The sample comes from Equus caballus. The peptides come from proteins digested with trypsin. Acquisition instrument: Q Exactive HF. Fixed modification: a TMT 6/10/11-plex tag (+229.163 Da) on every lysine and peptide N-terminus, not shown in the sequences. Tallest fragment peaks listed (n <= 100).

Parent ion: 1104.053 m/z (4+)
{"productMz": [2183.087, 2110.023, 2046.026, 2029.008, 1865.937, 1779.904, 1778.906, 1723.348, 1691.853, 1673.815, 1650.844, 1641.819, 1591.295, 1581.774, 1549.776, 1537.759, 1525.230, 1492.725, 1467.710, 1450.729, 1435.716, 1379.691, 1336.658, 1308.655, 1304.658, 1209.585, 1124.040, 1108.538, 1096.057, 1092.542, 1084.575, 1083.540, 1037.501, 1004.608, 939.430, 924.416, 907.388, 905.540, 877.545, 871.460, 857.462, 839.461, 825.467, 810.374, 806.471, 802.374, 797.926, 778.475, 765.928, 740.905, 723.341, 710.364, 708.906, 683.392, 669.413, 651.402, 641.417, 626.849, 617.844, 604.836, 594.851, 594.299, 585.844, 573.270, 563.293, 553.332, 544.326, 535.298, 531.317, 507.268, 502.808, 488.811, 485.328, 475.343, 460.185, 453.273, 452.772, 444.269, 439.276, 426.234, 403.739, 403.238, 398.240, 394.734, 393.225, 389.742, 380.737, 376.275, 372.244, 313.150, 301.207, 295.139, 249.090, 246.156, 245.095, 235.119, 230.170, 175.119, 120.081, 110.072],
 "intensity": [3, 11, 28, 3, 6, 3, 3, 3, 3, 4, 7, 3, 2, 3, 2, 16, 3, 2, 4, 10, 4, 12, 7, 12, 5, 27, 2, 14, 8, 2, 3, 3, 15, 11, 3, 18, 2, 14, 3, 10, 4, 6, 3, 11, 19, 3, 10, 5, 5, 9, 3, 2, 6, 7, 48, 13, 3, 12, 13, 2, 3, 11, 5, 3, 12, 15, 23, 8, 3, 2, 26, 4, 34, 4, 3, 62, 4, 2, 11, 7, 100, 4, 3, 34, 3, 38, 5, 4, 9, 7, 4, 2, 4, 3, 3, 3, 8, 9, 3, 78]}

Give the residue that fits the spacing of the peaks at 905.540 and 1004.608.
The residue matching the gap of 99.068 is valine (V), residue mass 99.068.

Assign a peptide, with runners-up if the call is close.
AALPSHVVTM(ox)LDNFPTNLHPM(ox)SQLSAAVTALNSESNFAR (very high, 99%)

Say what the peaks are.
  110.07 imm H
  120.08 imm F
  175.12 y1+
  230.17 whole tag
  235.12 HP internal
  245.10 PM(ox) internal
  246.16 y2+
  249.09 TM(ox) internal
  295.14 PTN-H2O internal
  301.21 b1+
  313.15 PTN internal
  372.24 b2+
  393.23 y3+
  394.73 b6-H2O++
  403.74 b6++
  426.23 PTNL internal
  444.27 b7-H2O++
  453.27 b7++
  460.19 PM(ox)SQ internal
  485.33 b3+
  502.81 b8++
  507.27 y4+
  544.33 b9-H2O++
  553.33 b9++
  563.29 PTNLH internal
  573.27 PM(ox)SQL internal
  594.30 y5+
  617.84 b10-H2O++
  626.85 b10++
  641.42 a5+
  651.40 b5-H2O+
  669.41 b5+
  683.39 b11++
  723.34 y6+
  740.91 b12++
  778.48 a6+
  797.93 b13++
  806.47 b6+
  810.37 y7+
  871.46 b14++
  877.55 a7+
  905.54 b7+
  907.39 y8-NH3+
  924.42 y8+
  1004.61 b8+
  1037.50 y9+
  1108.54 y10+
  1124.04 y21++
  1209.59 y11+
  1304.66 y25-CH4SO++
  1308.66 y12+
  1336.66 y25++
  1379.69 y13+
  1450.73 y14+
  1537.76 y15+
  1650.84 y16+
  1778.91 y17+
  1779.90 y17+ isotope
  1865.94 y18+
  2046.03 y20-CH4SO+
  2110.02 y20+
  2183.09 y21-CH4SO+

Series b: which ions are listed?
b1, b2, b3, b5, b6, b7, b8, b9, b10, b11, b12, b13 and b14.

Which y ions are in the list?
y1, y2, y3, y4, y5, y6, y7, y8, y9, y10, y11, y12, y13, y14, y15, y16, y17, y18, y20, y21 and y25.